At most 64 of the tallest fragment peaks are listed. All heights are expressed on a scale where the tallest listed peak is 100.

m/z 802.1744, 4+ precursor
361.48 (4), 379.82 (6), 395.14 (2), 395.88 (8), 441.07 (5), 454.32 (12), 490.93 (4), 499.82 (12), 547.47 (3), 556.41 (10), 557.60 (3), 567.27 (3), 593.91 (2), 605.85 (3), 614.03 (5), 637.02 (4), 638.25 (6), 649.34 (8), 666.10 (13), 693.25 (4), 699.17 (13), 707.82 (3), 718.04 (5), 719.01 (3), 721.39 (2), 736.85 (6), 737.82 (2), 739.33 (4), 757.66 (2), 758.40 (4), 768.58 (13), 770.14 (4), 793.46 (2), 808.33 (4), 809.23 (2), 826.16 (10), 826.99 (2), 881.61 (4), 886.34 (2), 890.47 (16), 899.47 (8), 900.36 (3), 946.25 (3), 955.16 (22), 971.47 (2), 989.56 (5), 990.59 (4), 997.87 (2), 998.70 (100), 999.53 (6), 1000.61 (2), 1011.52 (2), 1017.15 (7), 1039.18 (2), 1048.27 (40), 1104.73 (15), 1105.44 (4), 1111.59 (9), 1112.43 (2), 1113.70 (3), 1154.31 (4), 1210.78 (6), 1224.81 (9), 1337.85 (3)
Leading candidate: [TMT6plex]-SSYATC[Carbamidomethyl]VLVSEEDTHAIIIEPEK[TMT6plex]R
How sure: confident
Modified residues: a TMT 6/10/11-plex tag on the N-terminus, carbamidomethylation on C6 and a TMT 6/10/11-plex tag on K23
Elemental formula: C134[13C]8H231N33[15N]2O46S
Calculated monoisotopic mass: 3204.6742 Da
Error: -1.8 ppm
Explained intensity: 73%
Bonds covered: 15 of 23
From protein: Fructose-1,6-bisphosphatase 1 (Fbp1, P19112)
Taxon: Rattus norvegicus
Neutral mass: 3204.668 Da
Residues the ladder does not order: S1-Y3, S10-E11, H15-A16, I18-E20, P21-E22, K23-R24
Labelled peaks:
m/z 758.40: y(4)
m/z 379.82: y(4)++
m/z 1113.70: y(7)
m/z 614.03: y(8)++
m/z 718.04: y(10)++
m/z 768.58: y(11)++
m/z 826.16: y(12)++
m/z 890.47: y(13)++
m/z 998.70: y(15)++
m/z 666.10: y(15)+++
m/z 1048.27: y(16)++
m/z 699.17: y(16)+++
m/z 1104.73: y(17)++
m/z 1154.31: y(18)++
m/z 567.27: b(3)
m/z 638.25: b(4)
m/z 739.33: b(5)
m/z 899.47: b(6)
m/z 499.82: b(7)++
m/z 1111.59: b(8)
m/z 556.41: b(8)++
m/z 1210.78: b(9)
m/z 1224.81: b(20)++
m/z 1337.85: b(22)++
m/z 721.39: b(5)-H2O
m/z 649.34: b(10)++ or y(9)++
m/z 955.16: b(15)++ or y(14)++
m/z 900.36: b(6) 13C
m/z 1112.43: b(8) 13C

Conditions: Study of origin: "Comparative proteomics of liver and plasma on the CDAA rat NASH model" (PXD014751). Material from Rattus norvegicus was analysed. Sample details: strain: Han Wistar (RjHan:WI); time: 12 weeks on diet; diet: CDAA and CSAA animals mixed in one TMT plex. Digestion enzyme: trypsin. Run on Orbitrap Fusion Lumos, fragmented with CID. MS2 resolution: low (0.5 m/z tolerance).